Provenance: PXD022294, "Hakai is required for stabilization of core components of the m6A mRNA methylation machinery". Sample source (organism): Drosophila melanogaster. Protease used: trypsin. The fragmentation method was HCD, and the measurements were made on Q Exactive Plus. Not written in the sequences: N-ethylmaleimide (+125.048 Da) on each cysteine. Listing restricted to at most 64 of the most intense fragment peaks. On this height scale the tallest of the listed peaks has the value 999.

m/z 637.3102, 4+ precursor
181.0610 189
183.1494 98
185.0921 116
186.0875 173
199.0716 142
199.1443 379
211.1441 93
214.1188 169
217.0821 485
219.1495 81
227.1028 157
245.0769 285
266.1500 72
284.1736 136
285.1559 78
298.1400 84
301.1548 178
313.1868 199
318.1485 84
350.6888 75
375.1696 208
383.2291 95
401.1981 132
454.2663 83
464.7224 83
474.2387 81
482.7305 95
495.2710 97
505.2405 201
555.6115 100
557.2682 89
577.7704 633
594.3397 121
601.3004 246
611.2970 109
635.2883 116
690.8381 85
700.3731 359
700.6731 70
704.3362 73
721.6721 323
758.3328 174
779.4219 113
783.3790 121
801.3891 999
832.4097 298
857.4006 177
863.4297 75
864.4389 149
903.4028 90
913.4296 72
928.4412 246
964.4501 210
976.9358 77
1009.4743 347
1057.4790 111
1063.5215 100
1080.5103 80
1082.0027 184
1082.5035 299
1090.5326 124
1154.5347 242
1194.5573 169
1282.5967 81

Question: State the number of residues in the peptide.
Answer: The peptide has 22 residues.

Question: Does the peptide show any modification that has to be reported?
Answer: Yes; oxidation on M18.

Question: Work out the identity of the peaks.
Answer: {"801.3891": "b15-17^2", "577.7704": "y9^2", "199.1443": "b2", "721.6721": "y18^3", "1082.5035": "y18^2 13C", "928.4412": "y7", "1154.5347": "y9", "375.1696": "y2", "313.1868": "b3", "1082.0027": "y18^2", "857.4006": "y6", "758.3328": "y5", "186.0875": "int NA", "214.1188": "int VN", "227.1028": "int PE", "864.4389": "y7-64", "1090.5326": "y9-64", "594.3397": "int PIFHV", "635.2883": "y10^2", "1057.4790": "y8", "611.2970": "y4", "183.1494": "int PI-28", "495.2710": "int PIFH", "211.1441": "int PI", "903.4028": "y15^2", "298.1400": "int PEA", "318.1485": "int AVM[+15.9949]", "464.7224": "y7^2", "474.2387": "y3", "285.1559": "int VNA", "976.9358": "y16^2"}

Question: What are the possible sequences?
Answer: VVNAPIFHVNADDPEAVM[+15.9949]HVCK - 0.99